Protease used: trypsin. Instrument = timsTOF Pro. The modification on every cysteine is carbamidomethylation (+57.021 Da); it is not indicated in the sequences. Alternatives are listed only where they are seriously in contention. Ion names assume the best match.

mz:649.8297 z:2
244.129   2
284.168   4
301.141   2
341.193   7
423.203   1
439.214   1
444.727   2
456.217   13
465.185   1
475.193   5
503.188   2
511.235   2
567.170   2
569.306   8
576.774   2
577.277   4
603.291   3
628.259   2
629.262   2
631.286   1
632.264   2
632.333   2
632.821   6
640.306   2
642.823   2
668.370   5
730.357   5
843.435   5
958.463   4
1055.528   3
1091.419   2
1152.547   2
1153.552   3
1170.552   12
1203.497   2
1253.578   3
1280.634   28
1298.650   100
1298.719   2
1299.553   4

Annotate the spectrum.
1298.650 precursor, 456.217 y4, 1170.552 y11, 569.306 y5, 341.193 y3, 668.370 y6, 730.357 b7, 843.435 b8, 284.168 y2, 577.277 y11-17^2+, 958.463 b9, 603.291 a6, 1055.528 y10, 576.774 b11^2+, 244.129 b2, 1152.547 b11, 631.286 b6

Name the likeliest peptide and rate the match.
KDGSGWVLN(deam)GHK
Confidence in the match: 0.99

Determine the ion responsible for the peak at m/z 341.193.
m/z 341.193 is due to y3, that is, the last 3 residues (GHK), charge 1+.